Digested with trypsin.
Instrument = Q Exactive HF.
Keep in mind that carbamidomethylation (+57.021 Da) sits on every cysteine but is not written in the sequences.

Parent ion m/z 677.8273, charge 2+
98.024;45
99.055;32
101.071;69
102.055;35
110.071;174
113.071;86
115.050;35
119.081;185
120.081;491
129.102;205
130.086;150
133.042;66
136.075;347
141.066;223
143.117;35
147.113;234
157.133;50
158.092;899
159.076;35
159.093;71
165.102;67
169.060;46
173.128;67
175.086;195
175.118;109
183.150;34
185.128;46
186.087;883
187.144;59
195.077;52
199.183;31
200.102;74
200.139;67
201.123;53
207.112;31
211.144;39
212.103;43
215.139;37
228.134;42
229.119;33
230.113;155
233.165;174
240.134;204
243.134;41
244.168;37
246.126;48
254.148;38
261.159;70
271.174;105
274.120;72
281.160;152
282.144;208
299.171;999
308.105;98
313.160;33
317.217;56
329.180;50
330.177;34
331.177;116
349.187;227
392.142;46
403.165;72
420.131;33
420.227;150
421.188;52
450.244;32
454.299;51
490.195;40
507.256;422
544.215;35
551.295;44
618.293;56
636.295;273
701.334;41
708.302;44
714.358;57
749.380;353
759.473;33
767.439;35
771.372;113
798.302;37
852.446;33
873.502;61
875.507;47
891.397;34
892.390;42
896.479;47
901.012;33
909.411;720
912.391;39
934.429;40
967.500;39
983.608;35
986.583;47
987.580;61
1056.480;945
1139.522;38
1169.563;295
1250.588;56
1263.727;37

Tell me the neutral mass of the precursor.
Multiplying (m/z − 1.00728) by 2 gives a neutral mass of 1353.640 Da.

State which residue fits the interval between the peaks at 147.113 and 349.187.
The separation is 202.074, consistent with tryptophan (W) with oxidation at residue mass 202.074.

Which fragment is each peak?
102.055: Imm-E
120.081: Imm-F
129.102: y1-H2O+
130.086: y1-NH3+
133.042: Imm-C(cam)
141.066: SA-H2O internal
147.113: y1+
157.133: AL-CO internal
158.092: a2+
159.076: SA internal
159.093: Imm-W
169.060: b2-NH3+
185.128: AL internal
186.087: b2+
215.139: LE-CO internal
233.165: LF-CO internal
243.134: LE internal
246.126: CL-CO internal
261.159: LF internal
271.174: a3+
274.120: CL internal
281.160: b3-H2O+
282.144: b3-NH3+
299.171: b3+
308.105: FC internal
331.177: y2-H2O+
349.187: y2+
403.165: CLE internal
420.227: y3+
421.188: LFC internal
490.195: CLES internal
507.256: y4+
618.293: y5-H2O+
636.295: y5+
749.380: y6+
891.397: y7-H2O+
892.390: y7-NH3+
909.411: y7+
1056.480: y8+
1169.563: y9+

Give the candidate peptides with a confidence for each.
NALFCLESAW(ox)K
Conf.: fairly high

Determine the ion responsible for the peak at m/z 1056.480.
That peak, m/z 1056.480, is y8+: the last 8 residues (FCLESAWK), charge 1+.

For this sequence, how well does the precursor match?
The computed m/z is 677.8266; the error is therefore +1.0 ppm.